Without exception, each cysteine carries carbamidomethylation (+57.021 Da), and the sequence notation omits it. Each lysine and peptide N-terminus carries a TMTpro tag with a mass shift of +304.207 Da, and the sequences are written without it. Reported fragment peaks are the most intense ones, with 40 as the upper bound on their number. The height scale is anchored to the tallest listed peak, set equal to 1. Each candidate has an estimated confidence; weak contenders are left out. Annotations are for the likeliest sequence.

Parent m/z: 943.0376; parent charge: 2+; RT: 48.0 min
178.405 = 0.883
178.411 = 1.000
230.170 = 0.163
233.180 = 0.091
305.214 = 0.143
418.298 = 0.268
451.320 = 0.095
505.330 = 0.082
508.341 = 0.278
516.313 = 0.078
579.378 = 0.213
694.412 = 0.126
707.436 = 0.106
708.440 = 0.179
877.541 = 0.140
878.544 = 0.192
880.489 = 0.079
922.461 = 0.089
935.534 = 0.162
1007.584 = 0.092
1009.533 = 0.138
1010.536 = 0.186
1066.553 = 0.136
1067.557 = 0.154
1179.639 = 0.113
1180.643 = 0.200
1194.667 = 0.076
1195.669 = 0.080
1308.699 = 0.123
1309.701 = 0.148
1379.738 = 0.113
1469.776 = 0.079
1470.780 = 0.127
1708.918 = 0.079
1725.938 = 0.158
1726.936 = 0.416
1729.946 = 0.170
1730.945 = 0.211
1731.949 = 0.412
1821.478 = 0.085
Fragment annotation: 451.320 is y1, 508.341 is y2, 579.378 is y3, 707.436 is y4, 877.541 is y6, 418.298 is b1, 505.330 is b2, 305.214 is cleaved tag
ID: LSSTWEGIQAGK - 99%
Modifications: only the fixed ones | Error: +0.2 ppm | Bonds covered: 7 of 11 | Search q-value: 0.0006 | Protein: Transaldolase (TALDO1, P37837) | Location: 143-154 | Measured neutral mass: 1884.061 Da

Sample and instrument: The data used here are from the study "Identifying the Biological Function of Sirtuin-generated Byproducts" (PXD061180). The sample under study is from Homo sapiens. The sample: strain: HCT116; material: cell lysate; extract: soluble fraction after 48-58 °C heat gradient; multiplexed treatments: water control, O-acetyl-ADP-ribose, ADP-ribose, nicotinamide, NAD, AMP (1 mM each). Digestion: trypsin. Acquisition details: instrument Orbitrap Fusion Lumos, fragmentation HCD.